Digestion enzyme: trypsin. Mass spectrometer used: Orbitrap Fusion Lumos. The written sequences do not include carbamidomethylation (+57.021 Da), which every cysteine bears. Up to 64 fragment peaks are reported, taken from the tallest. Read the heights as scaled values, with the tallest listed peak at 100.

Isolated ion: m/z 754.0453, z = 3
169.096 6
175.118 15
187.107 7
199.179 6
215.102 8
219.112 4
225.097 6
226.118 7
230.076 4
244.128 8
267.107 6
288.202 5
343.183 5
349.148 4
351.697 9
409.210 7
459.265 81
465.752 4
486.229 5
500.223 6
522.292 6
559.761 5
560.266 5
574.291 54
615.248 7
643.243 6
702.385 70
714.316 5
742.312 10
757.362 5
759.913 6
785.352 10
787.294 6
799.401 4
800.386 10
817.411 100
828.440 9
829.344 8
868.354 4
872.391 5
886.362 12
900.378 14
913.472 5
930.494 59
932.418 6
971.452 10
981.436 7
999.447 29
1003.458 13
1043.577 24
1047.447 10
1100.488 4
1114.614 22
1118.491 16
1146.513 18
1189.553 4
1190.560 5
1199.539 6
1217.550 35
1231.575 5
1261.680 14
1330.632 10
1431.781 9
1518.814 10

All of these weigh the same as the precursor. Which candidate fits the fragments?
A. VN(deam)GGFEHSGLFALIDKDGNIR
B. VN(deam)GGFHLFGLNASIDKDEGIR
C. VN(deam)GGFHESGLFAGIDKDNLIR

Candidate A.

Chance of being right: 98%
Assigned peaks:
175.118 → y1+
288.202 → y2+
459.265 → y4+
574.291 → y5+
702.385 → y6+
351.697 → y6++
817.411 → y7+
409.210 → y7++
930.494 → y8+
465.752 → y8++
1043.577 → y9+
522.292 → y9++
1114.614 → y10+
1261.680 → y11+
1431.781 → y13+
1518.814 → y14+
759.913 → y14++
828.440 → y15++
215.102 → b2+
742.312 → b7+
829.344 → b8+
886.362 → b9+
999.447 → b10+
500.223 → b10++
1146.513 → b11+
1217.550 → b12+
1330.632 → b13+
343.183 → y6-NH3++
799.401 → y7-H2O+
800.386 → y7-NH3+
913.472 → y8-NH3+
868.354 → b9-H2O+
981.436 → b10-H2O+
1199.539 → b12-H2O+
187.107 → a2+
244.128 → a3+
714.316 → a7+
971.452 → a10+
1189.553 → a12+
219.112 → internal-FA
225.097 → internal-HS
230.076 → internal-N(deam)GG
267.107 → internal-EH
1190.560 → a12+ 13C